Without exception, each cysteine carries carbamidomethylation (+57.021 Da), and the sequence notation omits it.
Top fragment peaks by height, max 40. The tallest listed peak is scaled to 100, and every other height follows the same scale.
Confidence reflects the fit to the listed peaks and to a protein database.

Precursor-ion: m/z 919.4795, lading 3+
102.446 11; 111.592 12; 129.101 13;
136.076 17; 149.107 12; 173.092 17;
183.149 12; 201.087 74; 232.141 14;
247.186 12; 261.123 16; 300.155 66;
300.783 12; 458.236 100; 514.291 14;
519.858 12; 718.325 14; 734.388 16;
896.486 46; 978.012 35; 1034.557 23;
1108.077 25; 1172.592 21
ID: AEVLEM[Oxidation]LNPYLESGAVKPIIDPEGR
Posterior probability: 0.90
Molecular formula: C122H198N30O40S | Intensity explained: 79% | Taxon: Physcomitrium patens | Order not shown by the fragments: A1-E2, N8-L11, E12-K17, P18-D21, P22-E23, G24-R25
Annotated peaks: imm(Y) 136.076, a2 173.092, b2 201.087, y2 232.141, int PY 261.123, b3 300.155, y4 458.236, y14^2+ 734.388, y8 896.486, y18^2+ 978.012, y19^2+ 1034.557, y20^2+ 1108.077, y21^2+ 1172.592

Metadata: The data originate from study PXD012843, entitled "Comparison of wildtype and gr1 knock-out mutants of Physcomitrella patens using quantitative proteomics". Species sampled: Physcomitrium patens. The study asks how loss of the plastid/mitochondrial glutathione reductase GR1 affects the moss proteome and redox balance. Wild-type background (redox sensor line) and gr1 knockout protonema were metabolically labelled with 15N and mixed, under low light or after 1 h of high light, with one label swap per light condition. Recorded for this sample: material: protonema; treatment: high light; time: 1 h; mixed genotypes: wild type background (plastid roGFP2 sensor line) and gr1 knockout. Protein cleavage by trypsin. Instrument: Q Exactive, HCD.